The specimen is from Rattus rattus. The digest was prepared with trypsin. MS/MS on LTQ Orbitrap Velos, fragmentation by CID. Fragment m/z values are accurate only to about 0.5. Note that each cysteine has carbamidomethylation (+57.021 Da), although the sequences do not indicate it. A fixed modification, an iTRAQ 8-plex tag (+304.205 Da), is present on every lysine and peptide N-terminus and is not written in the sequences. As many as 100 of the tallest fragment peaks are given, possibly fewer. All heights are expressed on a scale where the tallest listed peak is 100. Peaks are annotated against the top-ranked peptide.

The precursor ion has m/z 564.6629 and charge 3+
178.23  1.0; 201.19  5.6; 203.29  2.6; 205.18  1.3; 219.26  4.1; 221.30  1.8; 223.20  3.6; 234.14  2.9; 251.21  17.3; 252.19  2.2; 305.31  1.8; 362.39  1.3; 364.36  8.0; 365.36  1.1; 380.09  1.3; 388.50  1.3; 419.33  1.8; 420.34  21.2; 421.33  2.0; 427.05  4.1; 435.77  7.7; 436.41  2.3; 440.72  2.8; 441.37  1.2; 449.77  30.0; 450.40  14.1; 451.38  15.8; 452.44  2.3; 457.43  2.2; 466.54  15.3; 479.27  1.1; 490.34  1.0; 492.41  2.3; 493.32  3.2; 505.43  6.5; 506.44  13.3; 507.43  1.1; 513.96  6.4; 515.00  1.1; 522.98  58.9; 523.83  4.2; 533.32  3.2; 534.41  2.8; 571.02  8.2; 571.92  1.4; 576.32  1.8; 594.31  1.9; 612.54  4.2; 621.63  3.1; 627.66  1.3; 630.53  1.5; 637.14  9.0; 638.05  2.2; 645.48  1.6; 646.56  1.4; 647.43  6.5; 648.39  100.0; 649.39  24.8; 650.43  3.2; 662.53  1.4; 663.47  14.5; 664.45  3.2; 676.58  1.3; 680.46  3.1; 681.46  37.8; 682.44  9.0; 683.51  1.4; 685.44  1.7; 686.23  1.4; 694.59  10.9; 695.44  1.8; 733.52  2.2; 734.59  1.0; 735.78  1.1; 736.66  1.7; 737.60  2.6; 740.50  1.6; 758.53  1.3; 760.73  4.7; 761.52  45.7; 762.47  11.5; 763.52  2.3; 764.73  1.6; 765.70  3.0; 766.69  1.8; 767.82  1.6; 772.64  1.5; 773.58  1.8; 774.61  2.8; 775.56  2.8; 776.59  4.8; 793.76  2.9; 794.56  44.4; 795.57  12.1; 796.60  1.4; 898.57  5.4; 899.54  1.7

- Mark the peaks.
  m/z 451.38: y1
m/z 681.46: y3
m/z 794.56: y4
m/z 466.54: y5^2
m/z 522.98: y6^2
m/z 637.14: y8^2
m/z 420.34: b1
m/z 533.32: b2
m/z 648.39: b3
m/z 761.52: b4
m/z 898.57: b5
m/z 449.77: b5^2
m/z 506.44: b6^2
m/z 571.02: b7^2
m/z 663.47: y3-H2O
m/z 505.43: a2
m/z 421.33: b1+i
m/z 452.44: y1+i
m/z 649.39: b3+i
m/z 682.44: y3+i
m/z 762.47: b4+i
m/z 795.57: y4+i
m/z 899.54: b5+i

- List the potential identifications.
  DIDLHLETK [99%]

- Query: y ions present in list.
  y1, y3, y4, y5, y6 and y8.

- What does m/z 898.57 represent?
  Assignment for m/z 898.57: b5, i.e. the first 5 residues (DIDLH), charge 1+.

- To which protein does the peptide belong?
  Transmembrane protein 161B (Tmem161b, A0A8I5Y238, Rattus norvegicus), residues 80 to 88; number of other genes with the same peptide: 1.

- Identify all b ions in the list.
  b1, b2, b3, b4, b5, b6 and b7.